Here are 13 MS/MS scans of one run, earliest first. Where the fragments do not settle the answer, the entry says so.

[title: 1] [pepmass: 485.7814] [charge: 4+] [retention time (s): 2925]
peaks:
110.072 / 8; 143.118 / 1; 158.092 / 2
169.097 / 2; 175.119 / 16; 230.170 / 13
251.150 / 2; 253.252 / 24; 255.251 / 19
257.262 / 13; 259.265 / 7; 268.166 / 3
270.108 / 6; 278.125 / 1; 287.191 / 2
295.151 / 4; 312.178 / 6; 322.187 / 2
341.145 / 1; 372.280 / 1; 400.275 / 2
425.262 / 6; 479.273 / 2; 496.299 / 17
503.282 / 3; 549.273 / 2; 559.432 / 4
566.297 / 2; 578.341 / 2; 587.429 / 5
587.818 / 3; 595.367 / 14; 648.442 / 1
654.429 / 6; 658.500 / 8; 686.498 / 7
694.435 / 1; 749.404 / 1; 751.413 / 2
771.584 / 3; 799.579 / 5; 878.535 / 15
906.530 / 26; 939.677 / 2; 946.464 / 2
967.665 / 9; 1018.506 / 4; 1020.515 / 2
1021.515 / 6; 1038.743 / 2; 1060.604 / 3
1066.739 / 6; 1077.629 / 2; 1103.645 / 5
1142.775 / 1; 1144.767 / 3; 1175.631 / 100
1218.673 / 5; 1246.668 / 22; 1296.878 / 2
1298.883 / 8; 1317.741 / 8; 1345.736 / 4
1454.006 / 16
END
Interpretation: [+229.1629]-GLC[+45.9877]K[+229.1629]PGDAVVALHR - 0.90
Precursor neutral mass: 1939.096 Da
Identified fragments:
1175.63	b7
906.53	b4
1246.67	b8
496.30	y4
175.12	y1
878.54	a4
595.37	y5
230.17	whole tag
110.07	H immonium
1317.74	a9
425.26	y3
312.18	y2
270.11	internal-PGD
1218.67	a8
295.15	y2-NH3
1345.74	b9
1060.60	b6
549.27	b3
158.09	y1-NH3
400.28	b2
479.27	y4-NH3
287.19	b1
322.19	internal-ALH
251.15	internal-LH
578.34	y5-NH3
372.28	a2
694.44	y6
341.15	internal-PGDA
Another precursor seems to contribute: [+229.1629]-K[+229.1629]VLPAVIVR (3+), giving y6 654.43, b2 686.50, b3 799.58, b5 967.67, b6 1066.74

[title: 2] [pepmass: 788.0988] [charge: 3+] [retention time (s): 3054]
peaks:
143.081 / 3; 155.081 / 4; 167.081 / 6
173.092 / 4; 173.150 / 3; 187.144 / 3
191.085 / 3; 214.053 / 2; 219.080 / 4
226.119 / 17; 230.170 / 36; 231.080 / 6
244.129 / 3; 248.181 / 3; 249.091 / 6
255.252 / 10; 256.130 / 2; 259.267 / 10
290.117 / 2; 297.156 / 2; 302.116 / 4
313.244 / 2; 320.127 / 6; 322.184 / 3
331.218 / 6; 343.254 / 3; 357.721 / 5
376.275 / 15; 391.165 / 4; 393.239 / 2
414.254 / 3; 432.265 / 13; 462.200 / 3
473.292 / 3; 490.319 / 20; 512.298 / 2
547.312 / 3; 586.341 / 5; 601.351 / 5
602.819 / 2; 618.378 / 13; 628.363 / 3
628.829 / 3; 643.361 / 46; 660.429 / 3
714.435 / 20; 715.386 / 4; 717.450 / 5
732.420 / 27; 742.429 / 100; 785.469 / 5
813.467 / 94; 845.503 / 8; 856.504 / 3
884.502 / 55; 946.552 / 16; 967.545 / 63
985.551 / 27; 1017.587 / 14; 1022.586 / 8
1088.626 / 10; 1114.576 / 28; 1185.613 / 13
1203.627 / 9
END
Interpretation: [+229.1629]-TTPGGVAATM[+15.9949]AAAATLNQNK[+229.1629] - 0.99
Modifications: a TMT 6/10/11-plex tag on the N-terminus, oxidation on M10 and a TMT 6/10/11-plex tag on K20
Molecular formula: C94[13C]8H174N26[15N]2O33S
Bonds covered: 17 of 19
Precursor neutral mass: 2361.275 Da
Stretches of unproven order: P3-G4, M10-A11
Identified fragments:
742.43	b6
813.47	b7
967.55	b9-H2O
884.50	b8
643.36	b5
230.17	whole tag
1114.58	b10-H2O
985.55	b9
732.42	y4
714.44	a6
490.32	y2
226.12	internal-AAT-H2O
946.55	y6
376.28	y1
1017.59	y7
618.38	y3
432.27	b2
1185.61	b11-H2O
1088.63	y8
1203.63	b11
845.50	y5
249.09	internal-TM[+15.9949]
231.08	internal-TM[+15.9949]-H2O
320.13	internal-ATM[+15.9949]
331.22	b1
586.34	b4
785.47	a7
601.35	y3-NH3
219.08	internal-M[+15.9949]A
391.17	internal-AATM[+15.9949]
173.09	internal-AT
302.12	internal-ATM[+15.9949]-H2O
715.39	y4-NH3
155.08	internal-PG
856.50	a8
414.25	b2-H2O
191.09	internal-M[+15.9949]A-CO
473.29	y2-NH3
143.08	internal-AA
244.13	internal-AAT
256.13	internal-TPG
290.12	internal-M[+15.9949]AA

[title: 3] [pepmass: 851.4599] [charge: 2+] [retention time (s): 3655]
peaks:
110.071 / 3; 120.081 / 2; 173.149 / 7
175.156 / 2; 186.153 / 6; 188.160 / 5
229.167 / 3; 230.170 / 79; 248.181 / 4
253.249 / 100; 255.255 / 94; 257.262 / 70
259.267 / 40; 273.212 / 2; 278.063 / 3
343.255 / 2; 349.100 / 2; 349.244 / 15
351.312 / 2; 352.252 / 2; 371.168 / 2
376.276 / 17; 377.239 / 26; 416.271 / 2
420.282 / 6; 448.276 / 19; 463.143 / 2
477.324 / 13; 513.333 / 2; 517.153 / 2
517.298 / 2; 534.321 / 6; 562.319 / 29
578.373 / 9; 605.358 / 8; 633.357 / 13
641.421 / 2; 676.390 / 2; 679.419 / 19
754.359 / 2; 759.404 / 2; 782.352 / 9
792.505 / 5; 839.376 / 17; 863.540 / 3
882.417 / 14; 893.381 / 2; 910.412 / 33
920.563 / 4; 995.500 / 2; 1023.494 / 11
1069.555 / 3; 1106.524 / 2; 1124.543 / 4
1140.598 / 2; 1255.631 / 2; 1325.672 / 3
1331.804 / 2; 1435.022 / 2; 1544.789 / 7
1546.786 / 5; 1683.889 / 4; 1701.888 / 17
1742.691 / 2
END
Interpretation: [+229.1629]-FANAC[+45.9877]GAITTTK[+229.1629] - 0.90
Precursor neutral mass: 1700.905 Da
Identified fragments:
230.17	whole tag
910.41	b7
562.32	b3
377.24	b1
679.42	y4
448.28	b2
839.38	b6
376.28	y1
349.24	a1
882.42	a7
633.36	b4
477.32	y2
1023.49	b8
578.37	y3
782.35	b5
605.36	a4
420.28	a2
534.32	a3
792.51	y5
1124.54	b9
920.56	y7
863.54	y6
1325.67	y11
1069.56	y8
278.06	internal-AC[+45.9877]G
1140.60	y9
995.50	a8
349.10	internal-AC[+45.9877]GA
893.38	b7-NH3
754.36	a5
120.08	F immonium
1106.52	b9-H2O

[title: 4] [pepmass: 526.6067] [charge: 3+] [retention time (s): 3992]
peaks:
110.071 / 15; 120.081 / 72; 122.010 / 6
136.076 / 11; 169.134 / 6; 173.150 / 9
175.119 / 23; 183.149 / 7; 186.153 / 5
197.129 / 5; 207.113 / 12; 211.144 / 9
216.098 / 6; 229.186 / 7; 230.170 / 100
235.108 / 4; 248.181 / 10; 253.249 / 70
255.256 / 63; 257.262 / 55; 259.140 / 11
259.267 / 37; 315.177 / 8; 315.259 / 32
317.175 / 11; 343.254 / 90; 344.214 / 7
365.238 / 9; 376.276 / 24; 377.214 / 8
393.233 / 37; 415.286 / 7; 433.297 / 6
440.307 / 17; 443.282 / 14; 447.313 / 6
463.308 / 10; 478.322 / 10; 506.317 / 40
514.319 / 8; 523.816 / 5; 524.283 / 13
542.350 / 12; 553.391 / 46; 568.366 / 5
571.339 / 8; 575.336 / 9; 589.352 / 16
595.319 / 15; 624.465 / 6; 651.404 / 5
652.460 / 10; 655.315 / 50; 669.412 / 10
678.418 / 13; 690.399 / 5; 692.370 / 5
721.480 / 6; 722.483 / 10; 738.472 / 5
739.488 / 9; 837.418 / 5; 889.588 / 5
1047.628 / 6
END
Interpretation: [+229.1629]-YIC[+45.9877]ISQAFTTR - 0.90
Precursor neutral mass: 1576.798 Da
Identified fragments:
230.17	whole tag
120.08	F immonium
655.32	b3
506.32	b2
393.23	b1
175.12	y1
595.32	y5
524.28	y4
136.08	Y immonium
259.14	y2-NH3
478.32	a2
365.24	a1
377.21	y3
837.42	b5-H2O

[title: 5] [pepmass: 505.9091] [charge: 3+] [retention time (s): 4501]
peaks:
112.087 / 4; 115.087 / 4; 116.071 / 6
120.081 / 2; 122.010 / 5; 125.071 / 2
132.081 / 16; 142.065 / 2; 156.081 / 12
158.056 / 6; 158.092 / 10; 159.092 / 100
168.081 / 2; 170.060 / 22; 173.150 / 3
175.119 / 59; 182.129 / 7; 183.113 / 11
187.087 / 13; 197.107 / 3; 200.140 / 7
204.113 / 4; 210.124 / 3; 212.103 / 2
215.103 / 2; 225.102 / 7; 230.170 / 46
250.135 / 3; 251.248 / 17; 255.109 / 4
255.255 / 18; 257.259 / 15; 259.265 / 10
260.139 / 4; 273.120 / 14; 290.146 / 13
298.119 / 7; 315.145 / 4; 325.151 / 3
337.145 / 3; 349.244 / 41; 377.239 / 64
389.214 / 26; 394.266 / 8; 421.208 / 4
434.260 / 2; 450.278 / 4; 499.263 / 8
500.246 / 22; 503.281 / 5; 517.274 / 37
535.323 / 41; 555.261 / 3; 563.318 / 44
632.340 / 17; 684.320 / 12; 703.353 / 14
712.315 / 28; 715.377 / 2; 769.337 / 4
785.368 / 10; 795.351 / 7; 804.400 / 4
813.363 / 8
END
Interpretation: [+229.1629]-FWC[+45.9877]TWQVDR - 0.90
Precursor neutral mass: 1514.705 Da
Identified fragments:
159.09	W immonium
377.24	b1
175.12	y1
230.17	whole tag
563.32	b2
535.32	a2
349.24	a1
517.27	y4
712.32	b3
389.21	y3
500.25	y4-NH3
273.12	y2-NH3
703.35	y5
290.15	y2
684.32	a3
785.37	a4
158.09	y1-NH3
499.26	y4-H2O
813.36	b4
795.35	b4-H2O
315.15	internal-WQ
112.09	R-NH3 immonium
804.40	y6
250.14	y4-H2O++
120.08	F immonium
215.10	internal-VD

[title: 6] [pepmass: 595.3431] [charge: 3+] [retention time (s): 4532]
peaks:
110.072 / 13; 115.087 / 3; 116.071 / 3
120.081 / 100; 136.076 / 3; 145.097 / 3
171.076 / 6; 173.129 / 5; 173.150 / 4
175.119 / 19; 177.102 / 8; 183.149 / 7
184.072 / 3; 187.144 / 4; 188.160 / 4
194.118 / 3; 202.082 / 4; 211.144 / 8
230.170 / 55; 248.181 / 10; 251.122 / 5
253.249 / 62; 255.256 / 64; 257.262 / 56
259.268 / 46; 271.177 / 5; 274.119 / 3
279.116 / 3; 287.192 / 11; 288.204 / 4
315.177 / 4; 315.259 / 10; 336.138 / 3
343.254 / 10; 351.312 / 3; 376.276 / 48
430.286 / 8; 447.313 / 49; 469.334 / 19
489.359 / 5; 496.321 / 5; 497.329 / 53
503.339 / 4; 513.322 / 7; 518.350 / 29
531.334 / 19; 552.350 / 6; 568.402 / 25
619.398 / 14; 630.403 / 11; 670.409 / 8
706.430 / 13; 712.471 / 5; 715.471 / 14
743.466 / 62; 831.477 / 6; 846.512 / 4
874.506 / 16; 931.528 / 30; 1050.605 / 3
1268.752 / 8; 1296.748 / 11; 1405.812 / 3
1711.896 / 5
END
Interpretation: [+229.1629]-GPLVFMGFSTAAK[+229.1629] - 0.99
Modifications: a TMT 6/10/11-plex tag on the N-terminus and a TMT 6/10/11-plex tag on K13
Molecular formula: C78[13C]8H136N16[15N]2O20S
Bonds covered: 10 of 12
Precursor neutral mass: 1783.007 Da
Stretches of unproven order: P2-L3, V4-F5
Identified fragments:
120.08	F immonium
743.47	b5
230.17	whole tag
497.33	b3
447.31	y2
376.28	y1
931.53	b7
518.35	y3
469.33	a3
874.51	b6
619.40	y4
715.47	a5
706.43	y5
287.19	b1
430.29	y2-NH3
211.14	internal-PL
183.15	internal-PL-CO
251.12	internal-FM-CO
846.51	a6
336.14	internal-FMG
279.12	internal-FM

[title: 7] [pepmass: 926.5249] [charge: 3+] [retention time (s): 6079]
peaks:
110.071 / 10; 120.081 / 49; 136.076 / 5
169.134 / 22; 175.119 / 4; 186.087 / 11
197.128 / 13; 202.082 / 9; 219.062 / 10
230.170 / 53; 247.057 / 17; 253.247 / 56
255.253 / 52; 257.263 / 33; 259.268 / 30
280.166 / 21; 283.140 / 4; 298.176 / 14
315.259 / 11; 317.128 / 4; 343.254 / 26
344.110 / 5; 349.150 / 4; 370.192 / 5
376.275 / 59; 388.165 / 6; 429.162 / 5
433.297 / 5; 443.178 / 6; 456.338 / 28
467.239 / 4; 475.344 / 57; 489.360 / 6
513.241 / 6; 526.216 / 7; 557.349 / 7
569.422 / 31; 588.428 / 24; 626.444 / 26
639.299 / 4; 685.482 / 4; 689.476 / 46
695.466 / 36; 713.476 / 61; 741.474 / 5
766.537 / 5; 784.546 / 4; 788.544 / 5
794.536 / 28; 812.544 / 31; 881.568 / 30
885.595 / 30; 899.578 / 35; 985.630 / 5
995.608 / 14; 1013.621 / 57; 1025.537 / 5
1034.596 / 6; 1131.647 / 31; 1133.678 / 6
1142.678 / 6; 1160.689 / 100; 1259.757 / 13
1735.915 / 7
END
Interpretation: [+229.1629]-ILLGSVSNFVMANAPC[+45.9877]PVTIVK[+229.1629] - 0.90
Precursor neutral mass: 2776.553 Da
Identified fragments:
1160.69	b9
713.48	b5
376.28	y1
1013.62	b8
475.34	y2
230.17	whole tag
120.08	F immonium
689.48	y4
695.47	b5-H2O
899.58	b7
569.42	b3
812.54	b6
1131.65	y8
885.60	y6
881.57	b7-H2O
456.34	b2
794.54	b6-H2O
343.25	b1
626.44	b4
588.43	y3
169.13	internal-PV-CO
280.17	internal-PVT-H2O
247.06	internal-PC[+45.9877]
298.18	internal-PVT
995.61	b8-H2O
197.13	internal-PV
1259.76	b10
315.26	a1
186.09	internal-AN
219.06	internal-PC[+45.9877]-CO
202.08	internal-SN
1142.68	b9-H2O
1034.60	y7
443.18	internal-PC[+45.9877]PV
388.17	internal-MANA
985.63	a8
344.11	internal-PC[+45.9877]P
788.54	y5
349.15	internal-SNF
283.14	internal-NAP
685.48	a5
317.13	internal-MAN
784.55	a6

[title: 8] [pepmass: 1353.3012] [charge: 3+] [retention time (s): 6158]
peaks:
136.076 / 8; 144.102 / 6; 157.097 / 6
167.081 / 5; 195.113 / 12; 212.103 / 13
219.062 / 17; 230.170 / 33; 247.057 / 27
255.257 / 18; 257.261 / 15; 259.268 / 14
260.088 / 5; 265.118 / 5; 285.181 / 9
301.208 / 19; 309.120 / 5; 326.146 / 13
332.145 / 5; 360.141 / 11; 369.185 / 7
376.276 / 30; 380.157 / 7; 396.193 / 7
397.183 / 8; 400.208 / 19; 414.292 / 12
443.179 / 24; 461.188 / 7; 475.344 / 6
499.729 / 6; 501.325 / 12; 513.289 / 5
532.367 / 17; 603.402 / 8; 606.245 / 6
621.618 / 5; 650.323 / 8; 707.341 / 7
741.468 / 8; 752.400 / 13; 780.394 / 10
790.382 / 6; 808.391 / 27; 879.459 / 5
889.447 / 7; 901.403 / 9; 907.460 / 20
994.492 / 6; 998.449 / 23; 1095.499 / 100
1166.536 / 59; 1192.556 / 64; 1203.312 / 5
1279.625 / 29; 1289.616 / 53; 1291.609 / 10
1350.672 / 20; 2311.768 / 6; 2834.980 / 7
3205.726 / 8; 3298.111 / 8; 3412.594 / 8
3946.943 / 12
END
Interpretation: [+229.1629]-ALSC[+45.9877]GTVSADLAPC[+45.9877]VTYLQAPNNASPPPPC[+45.9877]C[+45.9877]AGVK[+229.1629] - 0.90
Precursor neutral mass: 4056.882 Da
Identified fragments:
1095.50	y8
1192.56	y9
1166.54	y20-NH3++
1289.62	y10
230.17	whole tag
376.28	y1
247.06	internal-PC[+45.9877]
808.39	b6
998.45	y7
907.46	b7
301.21	b1
532.37	y3
219.06	internal-PC[+45.9877]-CO
326.15	internal-PNN
212.10	internal-PN
752.40	y5
414.29	b2
195.11	internal-PP
501.33	b3
780.39	a6
901.40	y6
136.08	Y immonium
650.32	b4
603.40	y4
397.18	internal-APNN
707.34	b5
889.45	b7-H2O
790.38	b6-H2O
475.34	y2
499.73	y7++
994.49	b8
157.10	internal-GV
265.12	internal-TY
879.46	a7

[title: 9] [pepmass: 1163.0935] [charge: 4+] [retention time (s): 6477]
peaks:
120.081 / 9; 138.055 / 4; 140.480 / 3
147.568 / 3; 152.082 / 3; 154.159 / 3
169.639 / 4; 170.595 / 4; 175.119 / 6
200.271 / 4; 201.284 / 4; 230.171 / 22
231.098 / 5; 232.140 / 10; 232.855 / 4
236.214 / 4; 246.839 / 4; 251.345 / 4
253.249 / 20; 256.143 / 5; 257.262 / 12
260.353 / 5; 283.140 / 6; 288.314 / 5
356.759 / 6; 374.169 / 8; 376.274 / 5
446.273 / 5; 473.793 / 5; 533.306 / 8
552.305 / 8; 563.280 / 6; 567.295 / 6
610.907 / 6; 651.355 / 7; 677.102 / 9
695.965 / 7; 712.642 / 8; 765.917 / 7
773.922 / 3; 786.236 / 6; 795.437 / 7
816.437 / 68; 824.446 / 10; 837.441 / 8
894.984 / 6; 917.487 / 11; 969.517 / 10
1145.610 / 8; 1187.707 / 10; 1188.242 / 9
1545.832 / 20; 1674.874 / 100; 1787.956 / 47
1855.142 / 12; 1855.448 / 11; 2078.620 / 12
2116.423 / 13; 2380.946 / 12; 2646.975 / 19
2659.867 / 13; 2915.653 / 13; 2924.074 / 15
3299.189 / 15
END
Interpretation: [+229.1629]-NLDRDFLPTPFELFPPSLGNALMQATENM[+15.9949]NLTPWSLTGR - 0.55; else [+229.1629]-NLDRDFLPTPFELFPPSLGNALM[+15.9949]QATENMNLTPWSLTGR - 0.35
Precursor neutral mass: 4648.345 Da
Identified fragments, assuming the first:
1674.87	b12
816.44	y7
1787.96	b13
230.17	whole tag
1545.83	b11
917.49	y8
232.14	y2
120.08	F immonium
374.17	internal-PFE
533.31	y5
552.31	b7++
651.36	b9++
175.12	y1
446.27	y4
231.10	internal-TE

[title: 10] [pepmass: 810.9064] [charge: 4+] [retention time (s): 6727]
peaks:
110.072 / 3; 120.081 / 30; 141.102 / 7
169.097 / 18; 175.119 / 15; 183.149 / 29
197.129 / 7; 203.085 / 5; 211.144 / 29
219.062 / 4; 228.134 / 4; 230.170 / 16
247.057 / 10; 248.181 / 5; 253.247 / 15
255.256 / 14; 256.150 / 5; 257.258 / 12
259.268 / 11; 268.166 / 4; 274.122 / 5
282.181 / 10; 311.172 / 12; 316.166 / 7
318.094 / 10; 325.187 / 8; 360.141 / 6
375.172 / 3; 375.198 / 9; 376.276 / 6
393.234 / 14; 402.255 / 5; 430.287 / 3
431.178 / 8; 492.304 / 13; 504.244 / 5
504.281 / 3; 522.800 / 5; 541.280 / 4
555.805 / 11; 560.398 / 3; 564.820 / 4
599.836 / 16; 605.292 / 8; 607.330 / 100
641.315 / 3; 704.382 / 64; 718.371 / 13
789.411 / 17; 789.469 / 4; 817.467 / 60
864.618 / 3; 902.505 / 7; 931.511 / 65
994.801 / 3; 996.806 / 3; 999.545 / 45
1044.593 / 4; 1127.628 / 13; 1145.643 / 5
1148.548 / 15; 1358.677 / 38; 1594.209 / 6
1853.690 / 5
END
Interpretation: [+229.1629]-YVDPLNITAMAC[+45.9877]PAFPLC[+45.9877]PLAITEAER - 0.90
Precursor neutral mass: 3239.596 Da
Identified fragments:
607.33	b3
931.51	b6
704.38	b4
817.47	b5
999.55	y9
1358.68	y12
120.08	F immonium
211.14	internal-PL
183.15	internal-PL-CO
169.10	internal-PA
789.41	y7
230.17	whole tag
1148.55	y10
175.12	y1
393.23	b1
1127.63	b8-H2O
718.37	y6
492.30	b2
282.18	internal-PLA
247.06	internal-C[+45.9877]P
318.09	internal-AC[+45.9877]P
375.20	y3
605.29	y5
325.19	internal-PLN
431.18	internal-C[+45.9877]PLA
141.10	internal-PA-CO
902.51	y8
316.17	internal-PAF
360.14	internal-PLC[+45.9877]
1145.64	b8
203.09	internal-AM
504.24	y4
274.12	internal-AMA
228.13	internal-LN
789.47	a5
1044.59	b7
219.06	internal-C[+45.9877]P-CO
375.17	internal-TAMA
641.32	internal-PLC[+45.9877]PLA

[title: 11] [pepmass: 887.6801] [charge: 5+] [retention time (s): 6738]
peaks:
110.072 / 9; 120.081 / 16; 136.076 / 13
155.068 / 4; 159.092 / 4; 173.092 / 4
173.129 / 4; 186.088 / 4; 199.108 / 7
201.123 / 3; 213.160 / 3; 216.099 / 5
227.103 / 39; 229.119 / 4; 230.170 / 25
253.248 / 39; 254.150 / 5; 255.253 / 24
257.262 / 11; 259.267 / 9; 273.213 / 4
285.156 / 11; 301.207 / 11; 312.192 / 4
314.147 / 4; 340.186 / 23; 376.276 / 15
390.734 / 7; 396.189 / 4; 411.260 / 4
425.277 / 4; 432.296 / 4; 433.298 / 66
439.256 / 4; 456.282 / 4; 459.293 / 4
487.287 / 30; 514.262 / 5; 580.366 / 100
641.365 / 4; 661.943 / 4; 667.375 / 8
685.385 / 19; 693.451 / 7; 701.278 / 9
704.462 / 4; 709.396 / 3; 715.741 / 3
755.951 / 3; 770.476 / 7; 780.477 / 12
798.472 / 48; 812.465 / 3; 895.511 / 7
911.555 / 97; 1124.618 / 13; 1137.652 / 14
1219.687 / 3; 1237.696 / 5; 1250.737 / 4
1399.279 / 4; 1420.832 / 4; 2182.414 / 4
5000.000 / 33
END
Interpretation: [+229.1629]-AWPTLLPELVASLQNASQANDYTSINGILGTADSIFGK[+229.1629] - 0.90
Modifications: a TMT 6/10/11-plex tag on the N-terminus and a TMT 6/10/11-plex tag on K38
Molecular formula: C194[13C]8H319N47[15N]2O62
Bonds covered: 16 of 37
Precursor neutral mass: 4433.364 Da
Stretches of unproven order: P3-T4, P7-E8, V10-A11, S12-I28, G30-A32
Identified fragments:
580.37	y3
911.56	b6
433.30	y2
798.47	b5
227.10	internal-PE
487.29	b2
230.17	whole tag
340.19	internal-LPE
685.39	b4
120.08	F immonium
376.28	y1
1137.65	b8
1124.62	y9
136.08	Y immonium
780.48	y5
301.21	b1
285.16	internal-ING
667.38	b4-H2O
770.48	a5
199.11	internal-PT
895.51	y6
693.45	y4
1237.70	y10
216.10	internal-SQ
439.26	y6-H2O++
425.28	internal-PTLL
312.19	internal-PTL
186.09	internal-NA
173.13	internal-SL-CO
1250.74	b9
173.09	internal-TA
459.29	a2
159.09	W immonium
1420.83	b11
273.21	a1
314.15	internal-QNA
1219.69	y10-H2O
213.16	internal-LV
201.12	internal-SL

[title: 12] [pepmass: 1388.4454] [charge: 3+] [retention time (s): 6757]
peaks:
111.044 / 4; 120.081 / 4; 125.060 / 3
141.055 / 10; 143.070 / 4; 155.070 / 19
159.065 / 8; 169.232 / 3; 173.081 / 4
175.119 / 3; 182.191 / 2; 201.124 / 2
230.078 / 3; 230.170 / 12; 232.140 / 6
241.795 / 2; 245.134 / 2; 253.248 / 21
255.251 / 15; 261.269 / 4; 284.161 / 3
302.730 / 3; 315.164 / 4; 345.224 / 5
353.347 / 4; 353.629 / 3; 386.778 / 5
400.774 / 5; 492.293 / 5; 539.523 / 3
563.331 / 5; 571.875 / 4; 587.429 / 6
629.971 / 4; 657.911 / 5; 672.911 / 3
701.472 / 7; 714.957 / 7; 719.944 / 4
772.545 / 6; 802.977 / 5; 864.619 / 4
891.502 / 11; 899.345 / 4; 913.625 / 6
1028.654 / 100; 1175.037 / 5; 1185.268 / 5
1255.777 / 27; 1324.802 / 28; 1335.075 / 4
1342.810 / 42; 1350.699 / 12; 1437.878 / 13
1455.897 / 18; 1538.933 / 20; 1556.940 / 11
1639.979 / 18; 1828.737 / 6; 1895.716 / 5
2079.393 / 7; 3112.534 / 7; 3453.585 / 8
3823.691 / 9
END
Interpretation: [+229.1629]-K[+229.1629]NVLDINSLTTVGGVIGQGFDILGSTVDNLTAFLGR - 0.90
Modifications: a TMT 6/10/11-plex tag on the N-terminus and a TMT 6/10/11-plex tag on K1
Molecular formula: C180[13C]8H310N46[15N]2O57
Bonds covered: 16 of 35
Precursor neutral mass: 4162.314 Da
Stretches of unproven order: I6-N7, T11-L23, G24-D28, N29-T31
Identified fragments:
1028.65	b5
1342.81	b8
1324.80	b8-H2O
1255.78	b7
1538.93	b10-H2O
1455.90	b9
1639.98	b11-H2O
1437.88	b9-H2O
1350.70	y13
230.17	whole tag
1556.94	b10
891.50	y8
701.47	b2
232.14	y2
772.55	a3
913.63	b4
587.43	b1
345.22	y3
492.29	y4
400.77	b3++
563.33	y5
719.94	b9-NH3++
120.08	F immonium
315.16	internal-INS
175.12	y1
230.08	internal-DN
201.12	internal-SL

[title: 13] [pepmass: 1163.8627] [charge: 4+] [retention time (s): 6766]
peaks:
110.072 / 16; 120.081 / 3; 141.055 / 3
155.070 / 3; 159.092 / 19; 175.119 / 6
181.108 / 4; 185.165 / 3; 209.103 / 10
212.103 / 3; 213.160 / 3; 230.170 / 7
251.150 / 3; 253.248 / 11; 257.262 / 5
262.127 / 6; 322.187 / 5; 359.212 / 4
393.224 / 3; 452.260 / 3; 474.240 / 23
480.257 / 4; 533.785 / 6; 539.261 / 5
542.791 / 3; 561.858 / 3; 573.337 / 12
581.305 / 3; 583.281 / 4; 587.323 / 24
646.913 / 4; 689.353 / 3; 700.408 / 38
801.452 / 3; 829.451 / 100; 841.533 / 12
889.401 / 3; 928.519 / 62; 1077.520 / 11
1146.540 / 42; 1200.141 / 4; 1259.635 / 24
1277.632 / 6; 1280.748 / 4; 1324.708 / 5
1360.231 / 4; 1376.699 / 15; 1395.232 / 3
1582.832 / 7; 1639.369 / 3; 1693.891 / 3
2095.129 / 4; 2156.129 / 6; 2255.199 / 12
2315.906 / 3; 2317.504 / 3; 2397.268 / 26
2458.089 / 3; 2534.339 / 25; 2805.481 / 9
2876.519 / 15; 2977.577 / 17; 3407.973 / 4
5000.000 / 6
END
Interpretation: [+229.1629]-EDLIEVC[+45.9877]SIVIWTASALHAAVNFGQYSYGGLILNRPTLSR - 0.90
Precursor neutral mass: 4651.422 Da
Identified fragments:
829.45	b5
928.52	b6
1146.54	b8-H2O
700.41	b4
2397.27	y22
2534.34	y23
587.32	b3
474.24	b2
159.09	W immonium
2977.58	y28
110.07	H immonium
1376.70	b10
2876.52	y27
2255.20	y20
573.34	y5
1077.52	b7
209.10	internal-HA
2805.48	y26
230.17	whole tag
175.12	y1
2156.13	y19
1277.63	b9
322.19	internal-ALH
359.21	b1
181.11	internal-HA-CO
120.08	F immonium
393.22	internal-ALHA
801.45	a5
251.15	internal-LH
185.17	internal-IV-CO
213.16	internal-IV

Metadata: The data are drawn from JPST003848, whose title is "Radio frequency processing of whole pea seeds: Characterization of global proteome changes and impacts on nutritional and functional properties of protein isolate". Source species: Lathyrus oleraceus subsp. oleraceus. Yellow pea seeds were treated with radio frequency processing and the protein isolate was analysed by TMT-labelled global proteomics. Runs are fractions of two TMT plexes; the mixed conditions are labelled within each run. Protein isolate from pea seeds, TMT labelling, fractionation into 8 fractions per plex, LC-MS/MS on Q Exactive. Sample conditions: material: seed protein isolate. Proteolysis: trypsin. The measurements were made on Q Exactive.